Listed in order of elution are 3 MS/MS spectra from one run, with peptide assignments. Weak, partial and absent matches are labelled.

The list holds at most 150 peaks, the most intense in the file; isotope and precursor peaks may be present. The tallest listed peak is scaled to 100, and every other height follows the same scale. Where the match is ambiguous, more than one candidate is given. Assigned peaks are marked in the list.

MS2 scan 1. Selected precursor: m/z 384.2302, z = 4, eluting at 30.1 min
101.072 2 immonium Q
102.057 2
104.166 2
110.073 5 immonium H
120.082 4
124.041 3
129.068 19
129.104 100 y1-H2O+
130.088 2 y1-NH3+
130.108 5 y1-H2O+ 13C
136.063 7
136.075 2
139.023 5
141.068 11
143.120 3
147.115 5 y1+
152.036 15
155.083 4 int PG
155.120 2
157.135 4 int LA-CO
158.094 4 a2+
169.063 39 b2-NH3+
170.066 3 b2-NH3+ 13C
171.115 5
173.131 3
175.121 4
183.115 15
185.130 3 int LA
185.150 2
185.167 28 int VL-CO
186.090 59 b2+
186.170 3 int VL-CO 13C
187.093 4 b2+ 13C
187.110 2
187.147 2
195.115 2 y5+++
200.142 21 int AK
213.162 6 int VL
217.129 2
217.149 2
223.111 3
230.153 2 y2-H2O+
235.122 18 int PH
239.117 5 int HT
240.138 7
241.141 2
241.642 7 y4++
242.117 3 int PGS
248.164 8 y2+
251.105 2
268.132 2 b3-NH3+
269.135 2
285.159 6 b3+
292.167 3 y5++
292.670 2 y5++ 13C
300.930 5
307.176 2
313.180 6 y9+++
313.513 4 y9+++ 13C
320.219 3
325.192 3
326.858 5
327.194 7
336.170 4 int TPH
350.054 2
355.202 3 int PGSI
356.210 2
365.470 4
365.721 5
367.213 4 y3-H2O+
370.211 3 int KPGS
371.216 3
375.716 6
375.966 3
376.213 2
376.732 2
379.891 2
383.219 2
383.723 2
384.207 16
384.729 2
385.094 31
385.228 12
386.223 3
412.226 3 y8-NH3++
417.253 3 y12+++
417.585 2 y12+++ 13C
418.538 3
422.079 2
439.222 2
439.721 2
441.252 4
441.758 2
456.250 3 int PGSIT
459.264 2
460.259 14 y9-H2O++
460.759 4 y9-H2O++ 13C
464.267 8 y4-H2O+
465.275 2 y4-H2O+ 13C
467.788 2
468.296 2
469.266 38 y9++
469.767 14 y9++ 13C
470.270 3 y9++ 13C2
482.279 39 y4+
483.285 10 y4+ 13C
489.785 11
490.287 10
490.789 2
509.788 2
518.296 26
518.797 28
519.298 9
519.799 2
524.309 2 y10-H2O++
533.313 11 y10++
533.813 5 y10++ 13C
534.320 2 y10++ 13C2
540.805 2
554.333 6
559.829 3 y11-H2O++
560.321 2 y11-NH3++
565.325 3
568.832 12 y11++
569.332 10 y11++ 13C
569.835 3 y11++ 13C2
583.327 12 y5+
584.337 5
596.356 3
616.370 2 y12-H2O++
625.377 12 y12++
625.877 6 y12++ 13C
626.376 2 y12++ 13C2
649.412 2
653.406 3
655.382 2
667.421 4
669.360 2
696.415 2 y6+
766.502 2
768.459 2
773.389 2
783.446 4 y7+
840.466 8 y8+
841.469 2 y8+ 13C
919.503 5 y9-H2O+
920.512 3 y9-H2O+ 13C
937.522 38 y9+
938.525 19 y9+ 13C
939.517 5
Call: GQVLAKPGSITPHTK 65%; else GQVIAKPGSITPHTK 30%
I/L variants: identical fragment masses.

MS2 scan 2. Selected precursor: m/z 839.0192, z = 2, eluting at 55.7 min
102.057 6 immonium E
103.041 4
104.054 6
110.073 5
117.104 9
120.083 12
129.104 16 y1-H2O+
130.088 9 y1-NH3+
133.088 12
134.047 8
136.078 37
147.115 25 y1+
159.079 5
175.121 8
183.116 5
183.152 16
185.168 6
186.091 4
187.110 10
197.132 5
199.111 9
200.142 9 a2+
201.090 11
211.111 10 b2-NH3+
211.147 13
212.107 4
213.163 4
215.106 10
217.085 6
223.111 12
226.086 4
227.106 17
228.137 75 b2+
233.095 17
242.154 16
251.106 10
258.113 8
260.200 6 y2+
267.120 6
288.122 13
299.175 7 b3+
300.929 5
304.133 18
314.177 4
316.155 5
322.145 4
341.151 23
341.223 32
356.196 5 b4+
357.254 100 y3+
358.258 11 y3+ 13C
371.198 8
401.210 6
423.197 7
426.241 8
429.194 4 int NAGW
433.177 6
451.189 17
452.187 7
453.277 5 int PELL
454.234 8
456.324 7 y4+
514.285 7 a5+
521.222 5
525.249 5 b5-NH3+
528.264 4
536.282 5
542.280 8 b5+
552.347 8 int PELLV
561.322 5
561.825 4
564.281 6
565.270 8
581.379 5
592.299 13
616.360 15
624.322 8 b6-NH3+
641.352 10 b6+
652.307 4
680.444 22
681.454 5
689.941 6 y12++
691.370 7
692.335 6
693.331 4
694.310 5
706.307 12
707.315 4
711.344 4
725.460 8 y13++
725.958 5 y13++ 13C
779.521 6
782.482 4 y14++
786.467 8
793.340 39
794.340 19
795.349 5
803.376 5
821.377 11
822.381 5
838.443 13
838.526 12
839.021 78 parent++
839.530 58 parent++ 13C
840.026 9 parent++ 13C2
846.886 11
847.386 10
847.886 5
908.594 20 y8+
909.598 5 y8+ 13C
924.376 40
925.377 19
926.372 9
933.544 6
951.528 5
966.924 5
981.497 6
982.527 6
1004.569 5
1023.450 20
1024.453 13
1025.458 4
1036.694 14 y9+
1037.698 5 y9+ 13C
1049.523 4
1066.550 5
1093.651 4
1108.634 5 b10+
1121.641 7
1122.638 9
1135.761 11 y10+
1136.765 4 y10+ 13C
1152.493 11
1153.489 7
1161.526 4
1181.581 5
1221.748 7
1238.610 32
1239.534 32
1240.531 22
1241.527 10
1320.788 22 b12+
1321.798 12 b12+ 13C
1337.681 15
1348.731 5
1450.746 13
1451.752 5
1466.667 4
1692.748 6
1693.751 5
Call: LNAGWVKPELLVPIK 99%
Elemental formula: C81H133N19O19
Protein match: Penicillin-binding protein (CKN69_01585, A0A7Z8D0D1)
Residues: 232-246
Probably mixed in: VQLVGDDLFVTNTEK, 2+, precursor 839.45. Ions: 341.223 = b3+ | 592.299 = y5+ | 691.370 = y6+ | 838.443 = y7+ | 951.528 = y8+ | 1066.550 = y9+ | 1181.581 = y10+ | 1238.610 = y11+ | 1337.681 = y12+

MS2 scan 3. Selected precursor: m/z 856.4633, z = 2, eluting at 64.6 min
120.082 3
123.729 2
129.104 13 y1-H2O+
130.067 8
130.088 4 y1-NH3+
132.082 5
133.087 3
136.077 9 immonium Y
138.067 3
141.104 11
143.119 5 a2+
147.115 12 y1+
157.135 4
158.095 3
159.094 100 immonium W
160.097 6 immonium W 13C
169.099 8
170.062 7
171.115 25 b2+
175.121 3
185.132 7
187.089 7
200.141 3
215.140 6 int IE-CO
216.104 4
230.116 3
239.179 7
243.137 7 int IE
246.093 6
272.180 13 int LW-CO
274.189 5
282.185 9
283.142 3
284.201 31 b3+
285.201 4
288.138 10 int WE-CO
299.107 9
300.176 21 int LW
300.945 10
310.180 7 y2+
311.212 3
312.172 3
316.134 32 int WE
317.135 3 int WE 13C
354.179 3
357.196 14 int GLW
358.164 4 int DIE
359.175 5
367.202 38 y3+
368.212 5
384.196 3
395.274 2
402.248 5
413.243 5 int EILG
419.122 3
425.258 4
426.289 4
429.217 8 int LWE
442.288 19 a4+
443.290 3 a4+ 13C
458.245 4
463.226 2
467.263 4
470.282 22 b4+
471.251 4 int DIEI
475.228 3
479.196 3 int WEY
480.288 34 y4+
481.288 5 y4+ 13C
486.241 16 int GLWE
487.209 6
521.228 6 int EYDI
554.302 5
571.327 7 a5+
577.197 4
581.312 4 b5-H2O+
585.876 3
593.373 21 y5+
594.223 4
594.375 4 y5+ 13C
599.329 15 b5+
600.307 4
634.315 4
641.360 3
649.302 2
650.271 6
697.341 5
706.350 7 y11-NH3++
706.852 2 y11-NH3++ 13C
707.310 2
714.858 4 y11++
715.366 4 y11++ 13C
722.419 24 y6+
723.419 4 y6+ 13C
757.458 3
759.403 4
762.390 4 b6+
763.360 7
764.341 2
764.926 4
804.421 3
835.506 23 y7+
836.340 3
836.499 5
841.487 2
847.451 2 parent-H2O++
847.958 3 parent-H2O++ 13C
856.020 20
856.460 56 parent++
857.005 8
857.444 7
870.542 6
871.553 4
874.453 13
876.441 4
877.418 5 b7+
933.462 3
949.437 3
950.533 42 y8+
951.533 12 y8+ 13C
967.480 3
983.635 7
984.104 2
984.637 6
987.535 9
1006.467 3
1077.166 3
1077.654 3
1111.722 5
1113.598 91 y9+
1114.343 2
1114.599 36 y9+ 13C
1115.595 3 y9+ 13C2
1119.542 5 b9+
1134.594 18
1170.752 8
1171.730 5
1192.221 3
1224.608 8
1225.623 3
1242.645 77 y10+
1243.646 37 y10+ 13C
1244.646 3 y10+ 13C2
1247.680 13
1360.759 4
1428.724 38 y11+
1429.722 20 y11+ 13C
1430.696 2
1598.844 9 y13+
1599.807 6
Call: IGLWEYDIEILGYK 99%
Elemental formula: C83H122N16O23
Protein match: Capsular biosynthesis protein (CKN69_01935, A0A7Z8G6P2)
Residues: 241-254

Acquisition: Sample conditions: material: bacterial cells; medium: meat simulation medium; time: exponential growth phase. Proteins were subjected to digestion with trypsin. MS2 spectra: HCD, acquired on Q Exactive HF-X.